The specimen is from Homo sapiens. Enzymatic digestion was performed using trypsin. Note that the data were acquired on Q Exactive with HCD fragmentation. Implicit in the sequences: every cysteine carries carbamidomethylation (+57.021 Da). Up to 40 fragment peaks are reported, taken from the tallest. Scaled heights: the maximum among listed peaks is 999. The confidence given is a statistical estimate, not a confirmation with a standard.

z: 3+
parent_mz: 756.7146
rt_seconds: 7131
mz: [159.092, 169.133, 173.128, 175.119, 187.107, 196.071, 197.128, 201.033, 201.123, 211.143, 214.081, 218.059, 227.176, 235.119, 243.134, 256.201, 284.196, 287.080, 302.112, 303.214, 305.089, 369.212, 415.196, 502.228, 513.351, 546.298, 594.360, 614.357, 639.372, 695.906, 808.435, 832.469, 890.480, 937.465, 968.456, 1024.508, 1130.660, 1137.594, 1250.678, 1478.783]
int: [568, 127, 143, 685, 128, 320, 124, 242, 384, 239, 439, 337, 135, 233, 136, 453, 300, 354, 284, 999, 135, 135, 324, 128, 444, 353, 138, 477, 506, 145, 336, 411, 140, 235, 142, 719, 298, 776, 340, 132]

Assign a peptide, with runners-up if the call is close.
GCSVSLWDLLLSEYVGADKR (confidence 99%)

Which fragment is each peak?
* 175.119 = y1 +R
* 303.214 = y2 +K
* 546.298 = y5 +GAD
* 808.435 = y7 +YV
* 937.465 = y8 +E
* 1024.508 = y9 +S
* 1137.594 = y10 +L
* 1250.678 = y11 +L
* 1478.783 = y13 +DL
* 218.059 = b2 +GC
* 305.089 = b3 +S
* 287.080 = b3-H2O
* 173.128 = internal SL-CO
* 187.107 = internal SV
* 201.123 = internal SL
* 227.176 = internal LL
* 302.112 = internal WD
* 415.196 = internal LWD
* 502.228 = internal SLWD
* 159.092 = immonium W

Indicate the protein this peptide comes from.
Epiplakin (EPPK1, P58107), residues 1464 to 1483.

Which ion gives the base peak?
The signal at m/z 303.214 corresponds to y2, namely the last 2 residues (KR), charge 1+.

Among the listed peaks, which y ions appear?
y1, y2, y5, y7, y8, y9, y10, y11 and y13.

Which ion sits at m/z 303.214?
m/z 303.214 represents y2, namely the last 2 residues (KR), charge 1+.